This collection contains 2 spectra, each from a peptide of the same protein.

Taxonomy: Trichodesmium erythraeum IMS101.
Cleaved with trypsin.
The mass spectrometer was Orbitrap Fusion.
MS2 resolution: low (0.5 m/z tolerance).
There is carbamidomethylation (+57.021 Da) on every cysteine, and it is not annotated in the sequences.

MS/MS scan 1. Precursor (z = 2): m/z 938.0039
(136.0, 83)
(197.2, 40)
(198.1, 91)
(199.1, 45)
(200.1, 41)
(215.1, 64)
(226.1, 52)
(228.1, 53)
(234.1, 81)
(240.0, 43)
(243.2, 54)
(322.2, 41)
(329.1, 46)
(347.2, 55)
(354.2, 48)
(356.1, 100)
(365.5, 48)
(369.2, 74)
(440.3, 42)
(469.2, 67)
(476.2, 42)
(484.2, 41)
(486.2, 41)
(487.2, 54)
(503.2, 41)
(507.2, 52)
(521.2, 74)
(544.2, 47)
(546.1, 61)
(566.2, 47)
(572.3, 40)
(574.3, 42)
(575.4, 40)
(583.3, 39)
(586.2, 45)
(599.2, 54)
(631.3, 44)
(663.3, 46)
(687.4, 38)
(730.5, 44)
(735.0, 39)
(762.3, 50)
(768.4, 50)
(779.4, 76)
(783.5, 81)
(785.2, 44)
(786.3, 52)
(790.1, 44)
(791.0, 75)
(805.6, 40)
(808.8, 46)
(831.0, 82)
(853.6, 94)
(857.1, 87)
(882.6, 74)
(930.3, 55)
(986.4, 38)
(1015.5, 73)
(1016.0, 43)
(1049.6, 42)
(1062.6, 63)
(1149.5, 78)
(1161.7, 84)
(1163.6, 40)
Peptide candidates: {"ELENLLTKEELSELSK": "very strong, 99%"}
Ions assigned: a2 215.1; y2 234.1; b2 243.2; y3 347.2; b4-NH3 469.2; y4 476.2; b4 486.2; b5 599.2; y9 1062.6; y10 1163.6

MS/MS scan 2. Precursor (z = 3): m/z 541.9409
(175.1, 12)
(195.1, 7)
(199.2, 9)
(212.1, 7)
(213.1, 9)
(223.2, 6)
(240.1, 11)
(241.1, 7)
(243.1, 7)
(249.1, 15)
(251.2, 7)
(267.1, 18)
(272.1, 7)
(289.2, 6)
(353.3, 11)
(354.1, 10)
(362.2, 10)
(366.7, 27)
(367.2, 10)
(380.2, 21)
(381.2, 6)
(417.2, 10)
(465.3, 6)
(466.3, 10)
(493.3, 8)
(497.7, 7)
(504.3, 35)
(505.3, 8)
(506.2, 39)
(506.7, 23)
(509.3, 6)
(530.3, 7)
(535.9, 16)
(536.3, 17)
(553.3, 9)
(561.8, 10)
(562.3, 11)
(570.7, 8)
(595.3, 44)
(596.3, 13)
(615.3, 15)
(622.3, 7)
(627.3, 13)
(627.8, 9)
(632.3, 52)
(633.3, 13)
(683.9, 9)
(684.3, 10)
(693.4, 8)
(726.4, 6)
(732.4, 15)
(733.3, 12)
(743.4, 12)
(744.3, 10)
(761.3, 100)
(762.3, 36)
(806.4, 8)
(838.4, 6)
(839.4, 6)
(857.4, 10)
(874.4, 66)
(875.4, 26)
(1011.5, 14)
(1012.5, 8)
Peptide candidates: {"QELLEHLEQSQNR": "very strong, 99%"}
Ions assigned: y1 175.1; b2-H2O 240.1; y2-NH3 272.1; y2 289.2; b3-H2O 353.3; b6-H2O(2+) 366.7; y3 417.2; b4-H2O 466.3; y4 504.3; y4+i 505.3; y8(2+) 506.2; parent-H2O(3+) 536.3; y9-H2O(2+) 561.8; y9(2+) 570.7; b5-H2O or b10-H2O(2+) 595.3; y5-NH3 615.3; y10(2+) 627.3; y5 632.3; y5+i 633.3; y11(2+) 684.3; b6-H2O 732.4; y6-H2O 743.4; y6 761.3; y6+i 762.3; y7 874.4; y7+i 875.4; y8 1011.5; y8+i 1012.5

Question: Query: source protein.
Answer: Spermatogenesis-associated protein 20-like TRX domain-containing protein (Tery_0863, Q117Q5).

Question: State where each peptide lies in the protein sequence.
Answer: ELENLLTKEELSELSK (340-355), QELLEHLEQSQNR (679-691).

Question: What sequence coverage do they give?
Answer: Coverage by residue: 29 of 693 (4%).